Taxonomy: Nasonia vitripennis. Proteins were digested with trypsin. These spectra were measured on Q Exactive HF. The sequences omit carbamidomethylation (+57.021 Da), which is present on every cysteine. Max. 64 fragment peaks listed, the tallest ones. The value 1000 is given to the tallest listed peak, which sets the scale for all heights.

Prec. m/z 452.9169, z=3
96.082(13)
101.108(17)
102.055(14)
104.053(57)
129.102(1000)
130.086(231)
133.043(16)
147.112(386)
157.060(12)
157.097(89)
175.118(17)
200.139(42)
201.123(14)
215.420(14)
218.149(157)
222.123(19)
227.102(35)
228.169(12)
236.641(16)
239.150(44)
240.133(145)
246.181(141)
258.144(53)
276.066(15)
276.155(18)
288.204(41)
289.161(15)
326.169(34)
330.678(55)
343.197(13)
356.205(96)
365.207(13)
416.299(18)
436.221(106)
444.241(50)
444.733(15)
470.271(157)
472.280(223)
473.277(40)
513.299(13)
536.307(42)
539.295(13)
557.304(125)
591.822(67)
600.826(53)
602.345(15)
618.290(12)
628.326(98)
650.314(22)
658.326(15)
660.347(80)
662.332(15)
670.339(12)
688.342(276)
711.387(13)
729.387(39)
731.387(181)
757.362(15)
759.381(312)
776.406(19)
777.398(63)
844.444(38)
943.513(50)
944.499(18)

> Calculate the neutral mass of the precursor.
A neutral mass of 1355.729 Da follows from (m/z − 1.00728) × 3.

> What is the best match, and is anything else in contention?
* GVEKVDEKPEVK [high, 99%]

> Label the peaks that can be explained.
y1 +K at 147.112, y2 +V at 246.181, y4 +PE at 472.280, y4++ at 236.641, y6++ +EK at 365.207, y7 +D at 844.444, y8 +V at 943.513, y9++ +K at 536.307, y10++ +E at 600.826, b2 +GV at 157.097, b5 +EKV at 513.299, b6 +D at 628.326, b7 +E at 757.362, y1-NH3 at 130.086, y2-H2O at 228.169, y6-H2O++ at 356.205, y10-H2O++ at 591.822, a2 at 129.102, a3 at 258.144, internal-PE at 227.102, internal-PEV at 326.169, internal-KVD at 343.197, imm. K at 101.108, imm. E at 102.055

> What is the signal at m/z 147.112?
m/z 147.112: y1, the last residue (K), charge 1+.

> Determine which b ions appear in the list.
b2, b5, b6 and b7.